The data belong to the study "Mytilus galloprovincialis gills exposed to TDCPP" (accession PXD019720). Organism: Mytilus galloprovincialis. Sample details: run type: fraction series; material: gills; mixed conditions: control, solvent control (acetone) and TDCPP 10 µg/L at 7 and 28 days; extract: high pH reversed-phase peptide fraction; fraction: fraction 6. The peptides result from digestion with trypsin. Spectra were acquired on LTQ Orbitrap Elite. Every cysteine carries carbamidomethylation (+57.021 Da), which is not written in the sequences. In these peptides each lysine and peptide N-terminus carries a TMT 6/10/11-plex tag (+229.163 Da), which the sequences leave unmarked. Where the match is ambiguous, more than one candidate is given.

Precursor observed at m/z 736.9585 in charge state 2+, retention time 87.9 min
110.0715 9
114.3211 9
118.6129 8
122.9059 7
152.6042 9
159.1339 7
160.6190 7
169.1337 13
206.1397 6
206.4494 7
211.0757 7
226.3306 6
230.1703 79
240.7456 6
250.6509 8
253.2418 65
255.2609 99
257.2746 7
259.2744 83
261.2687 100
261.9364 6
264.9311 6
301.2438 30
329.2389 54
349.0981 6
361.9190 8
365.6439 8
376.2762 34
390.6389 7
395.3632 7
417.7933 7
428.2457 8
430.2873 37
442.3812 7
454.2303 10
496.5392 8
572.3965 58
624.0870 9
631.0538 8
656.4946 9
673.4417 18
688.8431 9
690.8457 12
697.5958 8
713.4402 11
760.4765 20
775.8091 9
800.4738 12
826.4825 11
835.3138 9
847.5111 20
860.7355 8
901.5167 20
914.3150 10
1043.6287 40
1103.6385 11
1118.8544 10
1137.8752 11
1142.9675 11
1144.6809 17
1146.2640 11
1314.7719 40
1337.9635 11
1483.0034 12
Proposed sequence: VTPVSSTPVK
Estimated confidence: 99%
Modifications: only the fixed ones; Formula: C61[13C]8H119N13[15N]2O19; Monoisotopic mass: 1471.9016 Da; Explained intensity: 37%; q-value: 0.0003; Source protein: La-related protein 4 (MGAL_10B001588, A0A8B6GJL5); Location: 717-726; Protein's organism: Mytilus galloprovincialis; Order not shown by the fragments: P3-V4, P8-V9
Identified fragments:
110.0715 9 unassigned
114.3211 9 unassigned
118.6129 8 unassigned
122.9059 7 unassigned
152.6042 9 unassigned
159.1339 7 unassigned
160.6190 7 unassigned
169.1337 13 unassigned
206.1397 6 unassigned
206.4494 7 unassigned
211.0757 7 unassigned
226.3306 6 unassigned
230.1703 79 intact tag
240.7456 6 unassigned
250.6509 8 unassigned
253.2418 65 unassigned
255.2609 99 unassigned
257.2746 7 unassigned
259.2744 83 unassigned
261.2687 100 unassigned
261.9364 6 unassigned
264.9311 6 unassigned
301.2438 30 a1
329.2389 54 b1
349.0981 6 unassigned
361.9190 8 unassigned
365.6439 8 unassigned
376.2762 34 y1
390.6389 7 unassigned
395.3632 7 unassigned
417.7933 7 unassigned
428.2457 8 unassigned
430.2873 37 b2
442.3812 7 unassigned
454.2303 10 unassigned
496.5392 8 unassigned
572.3965 58 y3
624.0870 9 unassigned
631.0538 8 unassigned
656.4946 9 unassigned
673.4417 18 y4
688.8431 9 unassigned
690.8457 12 unassigned
697.5958 8 unassigned
713.4402 11 b5
760.4765 20 y5
775.8091 9 unassigned
800.4738 12 b6
826.4825 11 unassigned
835.3138 9 unassigned
847.5111 20 y6
860.7355 8 unassigned
901.5167 20 b7
914.3150 10 unassigned
1043.6287 40 y8
1103.6385 11 unassigned
1118.8544 10 unassigned
1137.8752 11 unassigned
1142.9675 11 unassigned
1144.6809 17 y9
1146.2640 11 unassigned
1314.7719 40 unassigned
1337.9635 11 unassigned
1483.0034 12 unassigned